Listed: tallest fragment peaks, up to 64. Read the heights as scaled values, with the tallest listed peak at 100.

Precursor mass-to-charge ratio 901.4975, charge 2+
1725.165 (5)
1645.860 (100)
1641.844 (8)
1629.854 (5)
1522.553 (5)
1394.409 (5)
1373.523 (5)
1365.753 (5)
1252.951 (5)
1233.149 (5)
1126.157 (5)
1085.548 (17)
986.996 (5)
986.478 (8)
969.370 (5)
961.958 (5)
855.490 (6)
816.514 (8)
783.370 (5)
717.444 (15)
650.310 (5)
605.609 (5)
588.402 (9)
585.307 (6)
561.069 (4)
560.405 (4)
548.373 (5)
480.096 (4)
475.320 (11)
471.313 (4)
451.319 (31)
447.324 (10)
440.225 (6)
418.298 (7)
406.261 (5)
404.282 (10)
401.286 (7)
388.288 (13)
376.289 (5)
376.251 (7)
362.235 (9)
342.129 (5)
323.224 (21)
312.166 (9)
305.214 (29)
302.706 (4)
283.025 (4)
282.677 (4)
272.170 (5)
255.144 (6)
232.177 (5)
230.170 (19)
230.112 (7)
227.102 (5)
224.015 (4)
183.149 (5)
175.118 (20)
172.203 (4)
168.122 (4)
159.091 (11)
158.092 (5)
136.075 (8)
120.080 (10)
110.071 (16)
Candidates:
- [TMTpro]-GILEVWNTQQGPR, probability 99%
Mods: a TMTpro tag on the N-terminus; Molecular formula: C74[13C]7H129N21[15N]2O23; Theoretical neutral mass: 1800.9807 Da; Error: -0.2 ppm; Backbone bonds with an ion: 8 of 12; Order not shown by the fragments: W6-T8, Q9-G11
Labelled peaks: y1-NH3 (158.092) | imm W (159.091) | y1 (175.118) | y2-NH3 (255.144) | y2 (272.170) | cleaved tag (305.214) | y3-NH3 (312.166) | b1 (362.235) | y4-NH3 (440.225) | a2 (447.324) | b2 (475.320) | a3 (560.405) | y5 (585.307) | b3 (588.402) | b4 (717.444) | y7-NH3 (783.370) | b5 (816.514) | y8 (986.478) | y9 (1085.548)

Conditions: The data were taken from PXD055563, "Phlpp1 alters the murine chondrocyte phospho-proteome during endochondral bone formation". Sample species: Mus musculus. Experimental condition: material: chondrocytes; extract: total protein (unenriched); fraction: 02. Enzyme used for proteolysis: trypsin. Measurements were performed with Orbitrap Fusion Lumos as the instrument.